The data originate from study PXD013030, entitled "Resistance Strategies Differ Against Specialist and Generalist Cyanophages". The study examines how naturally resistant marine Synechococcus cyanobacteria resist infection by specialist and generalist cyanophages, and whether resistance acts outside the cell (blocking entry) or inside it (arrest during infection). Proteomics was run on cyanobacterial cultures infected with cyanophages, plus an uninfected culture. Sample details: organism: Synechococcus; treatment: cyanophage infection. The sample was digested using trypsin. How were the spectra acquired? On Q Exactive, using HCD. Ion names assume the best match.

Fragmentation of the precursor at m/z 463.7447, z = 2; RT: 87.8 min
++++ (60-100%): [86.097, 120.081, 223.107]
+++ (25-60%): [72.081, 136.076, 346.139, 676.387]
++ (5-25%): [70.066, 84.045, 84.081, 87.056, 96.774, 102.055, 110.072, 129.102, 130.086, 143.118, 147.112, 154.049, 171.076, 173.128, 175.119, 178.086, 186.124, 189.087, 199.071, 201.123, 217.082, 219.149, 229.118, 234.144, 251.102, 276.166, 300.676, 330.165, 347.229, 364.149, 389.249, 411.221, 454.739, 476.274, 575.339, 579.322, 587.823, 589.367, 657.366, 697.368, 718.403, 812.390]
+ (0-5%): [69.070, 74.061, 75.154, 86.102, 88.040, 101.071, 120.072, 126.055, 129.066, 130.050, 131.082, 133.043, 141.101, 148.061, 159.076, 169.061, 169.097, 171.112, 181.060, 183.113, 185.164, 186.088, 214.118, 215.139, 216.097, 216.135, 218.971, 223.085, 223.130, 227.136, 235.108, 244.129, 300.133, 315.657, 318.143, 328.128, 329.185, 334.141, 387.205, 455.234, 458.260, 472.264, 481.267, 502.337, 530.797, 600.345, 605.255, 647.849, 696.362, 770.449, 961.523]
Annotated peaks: 147.11: y1 +K | 234.14: y2 +S | 347.23: y3 +L | 476.27: y4 +E | 575.34: y5 +V | 676.39: y6 +T | 251.10: b2 +SY | 129.10: y1-H2O | 130.09: y1-NH3 | 216.14: y2-H2O | 458.26: y4-H2O | 411.22: y7-H2O²⁺ | 334.14: b3-H2O | 223.11: a2 | 454.74: prec-H2O²⁺ | 455.23: prec-NH3²⁺ | 173.13: internal TV-CO | 183.11: internal TV-H2O | 201.12: internal TV | 229.12: internal VE | 330.17: internal TVE | 72.08: immonium V | 74.06: immonium T | 84.05: immonium E-H2O | 84.08: immonium K-NH3 | 86.10: immonium L/I | 102.06: immonium E | 136.08: immonium Y
What it could be:
1. SYTVELSK (0.99)
PTMs: none
Calculated mass: 925.4757 Da
Error: -0.9 ppm
Bonds covered: 6 of 7
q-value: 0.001
Neutral mass: 925.475 Da
Order taken from the database: S1-Y2